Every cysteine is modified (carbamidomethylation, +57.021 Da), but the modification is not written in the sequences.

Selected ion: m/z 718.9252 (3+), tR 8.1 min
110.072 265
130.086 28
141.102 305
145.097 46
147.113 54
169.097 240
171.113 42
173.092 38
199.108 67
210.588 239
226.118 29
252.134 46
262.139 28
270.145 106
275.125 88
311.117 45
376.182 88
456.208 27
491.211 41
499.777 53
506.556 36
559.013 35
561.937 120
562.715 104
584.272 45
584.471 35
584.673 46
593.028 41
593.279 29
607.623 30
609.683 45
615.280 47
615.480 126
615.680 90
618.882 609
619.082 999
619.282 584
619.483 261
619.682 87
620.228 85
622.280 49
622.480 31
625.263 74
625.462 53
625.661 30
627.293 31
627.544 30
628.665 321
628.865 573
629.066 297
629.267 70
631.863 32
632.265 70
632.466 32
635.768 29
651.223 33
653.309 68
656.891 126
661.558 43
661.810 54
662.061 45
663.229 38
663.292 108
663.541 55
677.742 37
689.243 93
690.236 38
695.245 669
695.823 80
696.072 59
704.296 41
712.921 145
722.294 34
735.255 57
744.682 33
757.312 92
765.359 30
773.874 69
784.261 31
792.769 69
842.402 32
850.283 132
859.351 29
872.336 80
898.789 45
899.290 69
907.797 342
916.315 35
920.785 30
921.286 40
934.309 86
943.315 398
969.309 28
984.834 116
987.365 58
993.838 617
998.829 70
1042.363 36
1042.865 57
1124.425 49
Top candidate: APTADDDDDDHDDHEDNDK
How sure: 99%
Other possibilities: n/a
PTMs: none; Calculated monoisotopic mass: 2153.7530 Da; Matched intensity: 40%; Cleavages seen: 17 of 18; Precursor neutral mass: 2153.754 Da; Stretches of unproven order: H14-E15
Marked peaks: 695.245 y18³⁺ | 993.838 y17²⁺ | 943.315 y16²⁺ | 907.797 y15²⁺ | 141.102 a2 | 110.072 immonium H | 169.097 b2 | 712.921 precursor-H2O³⁺ | 850.283 y14²⁺ | 984.834 y17-H2O²⁺ | 270.145 b3 | 562.715 y9²⁺ | 757.312 y6 | 376.182 y3 | 934.309 y16-H2O²⁺ | 620.228 y10²⁺ | 872.336 y7 | 792.769 y13²⁺ | 899.290 y15-NH3²⁺ | 987.365 y8 | 735.255 y12²⁺ | 1042.865 y18²⁺ M+1 | 147.113 y1 | 1124.425 y9 | 252.134 b3-H2O | 898.789 y15-H2O²⁺ | 491.211 y4 | 677.742 y11²⁺ | 1042.363 y18²⁺ | 916.315 b9 | 784.261 y13-NH3²⁺ | 262.139 y2 | 130.086 y1-NH3 | 456.208 b5

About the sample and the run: The analysed material came from Homo sapiens. Conditions of this sample: strain: U2OS; material: cells; extract: SUMO-modified peptides enriched; method: Q Exactive HF, unfractionated; fraction: unfractionated. Peptides were generated by digestion with trypsin. Fragmentation: HCD.